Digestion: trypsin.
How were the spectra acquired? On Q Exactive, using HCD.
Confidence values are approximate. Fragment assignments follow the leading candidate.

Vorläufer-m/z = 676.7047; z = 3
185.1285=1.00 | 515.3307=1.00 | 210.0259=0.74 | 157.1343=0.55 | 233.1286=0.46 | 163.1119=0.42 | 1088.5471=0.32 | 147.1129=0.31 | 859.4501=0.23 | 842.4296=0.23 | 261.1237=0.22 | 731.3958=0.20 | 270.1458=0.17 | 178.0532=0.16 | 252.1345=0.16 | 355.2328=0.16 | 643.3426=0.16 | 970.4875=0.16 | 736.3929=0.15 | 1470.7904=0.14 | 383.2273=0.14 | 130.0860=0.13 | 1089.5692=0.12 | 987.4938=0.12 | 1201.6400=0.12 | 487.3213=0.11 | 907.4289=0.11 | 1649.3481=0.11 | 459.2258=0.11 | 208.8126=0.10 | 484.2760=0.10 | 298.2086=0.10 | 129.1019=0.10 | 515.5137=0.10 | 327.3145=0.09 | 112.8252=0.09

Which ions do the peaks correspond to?
147.1129 → y1
487.3213 → y4
731.3958 → y6
859.4501 → y7
987.4938 → y8
1088.5471 → y9
1201.6400 → y10
1470.7904 → y13
185.1285 → b2
298.2086 → b3
129.1019 → y1-H2O
130.0860 → y1-NH3
842.4296 → y7-NH3
970.4875 → y8-NH3
157.1343 → a2
233.1286 → internal PY-CO
252.1345 → internal PTA-H2O
261.1237 → internal PY
270.1458 → internal PTA
383.2273 → internal PTAI
459.2258 → internal PYPT
484.2760 → internal PTAIT
643.3426 → internal PYPTAI

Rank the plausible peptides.
ALLPYPTAITQQEDQLVK
Probability: 0.99

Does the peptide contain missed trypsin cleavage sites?
There are none.

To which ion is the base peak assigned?
The peak at m/z 185.1285 belongs to b2, i.e. the first 2 residues (AL), charge 1+.